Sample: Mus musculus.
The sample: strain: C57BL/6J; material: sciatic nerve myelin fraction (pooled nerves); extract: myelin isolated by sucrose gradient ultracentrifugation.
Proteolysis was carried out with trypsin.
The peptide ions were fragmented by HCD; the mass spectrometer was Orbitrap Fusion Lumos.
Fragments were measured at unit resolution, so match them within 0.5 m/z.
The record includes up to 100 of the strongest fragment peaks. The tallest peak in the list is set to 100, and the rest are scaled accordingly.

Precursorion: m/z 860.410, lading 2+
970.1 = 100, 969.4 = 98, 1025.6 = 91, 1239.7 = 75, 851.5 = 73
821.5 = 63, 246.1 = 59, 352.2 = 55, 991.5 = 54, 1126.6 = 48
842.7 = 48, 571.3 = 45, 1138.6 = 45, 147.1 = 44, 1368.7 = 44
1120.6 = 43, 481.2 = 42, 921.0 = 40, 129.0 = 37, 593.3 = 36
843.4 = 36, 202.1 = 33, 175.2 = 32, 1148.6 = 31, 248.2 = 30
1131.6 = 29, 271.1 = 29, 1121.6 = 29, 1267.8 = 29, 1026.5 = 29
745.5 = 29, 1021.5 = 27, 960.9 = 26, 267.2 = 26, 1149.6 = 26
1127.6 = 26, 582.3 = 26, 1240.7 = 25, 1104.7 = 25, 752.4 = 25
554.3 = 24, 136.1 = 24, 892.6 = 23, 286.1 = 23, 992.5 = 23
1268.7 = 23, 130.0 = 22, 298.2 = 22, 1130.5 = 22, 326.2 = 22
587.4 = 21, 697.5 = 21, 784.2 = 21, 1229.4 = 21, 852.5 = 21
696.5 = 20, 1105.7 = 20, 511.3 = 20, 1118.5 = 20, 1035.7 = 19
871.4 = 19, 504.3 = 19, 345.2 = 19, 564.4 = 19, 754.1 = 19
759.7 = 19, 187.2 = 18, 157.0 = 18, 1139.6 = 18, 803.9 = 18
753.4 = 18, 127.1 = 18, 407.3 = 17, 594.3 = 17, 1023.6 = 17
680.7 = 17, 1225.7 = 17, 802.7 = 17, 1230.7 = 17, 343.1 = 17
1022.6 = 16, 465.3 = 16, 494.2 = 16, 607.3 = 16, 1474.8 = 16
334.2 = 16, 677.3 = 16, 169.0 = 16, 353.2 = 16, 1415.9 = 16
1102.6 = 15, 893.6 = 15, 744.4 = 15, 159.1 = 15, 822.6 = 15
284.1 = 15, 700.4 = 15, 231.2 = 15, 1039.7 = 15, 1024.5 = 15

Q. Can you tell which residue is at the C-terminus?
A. Arginine (R).

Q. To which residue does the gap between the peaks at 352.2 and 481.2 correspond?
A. Measured gap 129.0 versus residue mass 129.0: a match to glutamate (E).

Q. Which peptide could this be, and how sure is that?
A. DVHETLGFPVAFECR
Est. probability: 99%

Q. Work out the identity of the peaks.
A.
m/z 1025.6: y9
m/z 1239.7: y11
m/z 851.5: precursor-H2O++
m/z 821.5: y7
m/z 352.2: b3
m/z 1138.6: y10
m/z 1368.7: y12
m/z 481.2: b4
m/z 175.2: y1
m/z 1148.6: b11-H2O
m/z 1026.5: y9 13C
m/z 1149.6: b11-H2O 13C
m/z 582.3: b5
m/z 1240.7: y11 13C
m/z 752.4: b7
m/z 554.3: y4 or a5
m/z 564.4: b5-H2O
m/z 187.2: a2
m/z 1139.6: y10 13C
m/z 407.3: y3
m/z 607.3: y5-H2O
m/z 334.2: b3-H2O
m/z 677.3: b6-H2O
m/z 353.2: b3 13C
m/z 822.6: y7 13C

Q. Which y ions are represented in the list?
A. y1, y3, y7, y9, y10, y11 and y12.

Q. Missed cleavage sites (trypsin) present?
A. Missed sites: 0.

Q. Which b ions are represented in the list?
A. b3, b4, b5 and b7.

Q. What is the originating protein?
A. Titin (Ttn, A2ASS6), residues 8012 to 8026.